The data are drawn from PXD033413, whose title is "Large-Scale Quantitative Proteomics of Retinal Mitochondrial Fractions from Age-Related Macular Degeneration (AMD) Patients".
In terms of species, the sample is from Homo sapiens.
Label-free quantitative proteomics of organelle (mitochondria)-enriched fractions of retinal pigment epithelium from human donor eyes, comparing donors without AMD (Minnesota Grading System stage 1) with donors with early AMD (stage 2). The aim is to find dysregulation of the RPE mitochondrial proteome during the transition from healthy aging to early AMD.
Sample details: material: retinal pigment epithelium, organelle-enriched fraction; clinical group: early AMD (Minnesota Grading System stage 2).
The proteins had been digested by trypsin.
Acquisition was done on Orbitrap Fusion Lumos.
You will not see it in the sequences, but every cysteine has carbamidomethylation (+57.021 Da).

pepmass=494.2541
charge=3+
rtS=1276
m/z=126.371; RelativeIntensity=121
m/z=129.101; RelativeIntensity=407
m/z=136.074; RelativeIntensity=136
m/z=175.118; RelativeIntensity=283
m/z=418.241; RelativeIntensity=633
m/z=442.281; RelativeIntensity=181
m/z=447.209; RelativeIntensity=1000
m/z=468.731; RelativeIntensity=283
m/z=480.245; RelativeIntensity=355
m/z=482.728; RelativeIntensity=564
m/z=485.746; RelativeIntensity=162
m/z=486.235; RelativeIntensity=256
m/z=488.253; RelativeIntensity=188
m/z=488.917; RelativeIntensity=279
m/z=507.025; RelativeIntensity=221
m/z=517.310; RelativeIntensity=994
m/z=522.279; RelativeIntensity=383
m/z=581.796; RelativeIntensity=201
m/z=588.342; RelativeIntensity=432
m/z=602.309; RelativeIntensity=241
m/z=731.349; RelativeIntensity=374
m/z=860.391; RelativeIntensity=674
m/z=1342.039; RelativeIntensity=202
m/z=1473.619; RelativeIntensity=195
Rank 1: RVEHHD(-h2o)HAVVSGR
How sure: probable
Also possible: nothing close
Elemental formula: C62H97N25O18 | From protein: Apoptosis-inducing factor 1, mitochondrial (AIFM1, O95831) | Location: 451-463 | Taxon: Homo sapiens | Order not shown by the fragments: R1-H4, H5-H7, S11-G12
Peak labels:
y_1: 175.118
y_4: 418.241
b_7++: 447.209
y_9++: 480.245
b_8++: 482.728
prec-H2O+++: 488.253
y_5: 517.310
b_4: 522.279
b_10++: 581.796
y_6: 588.342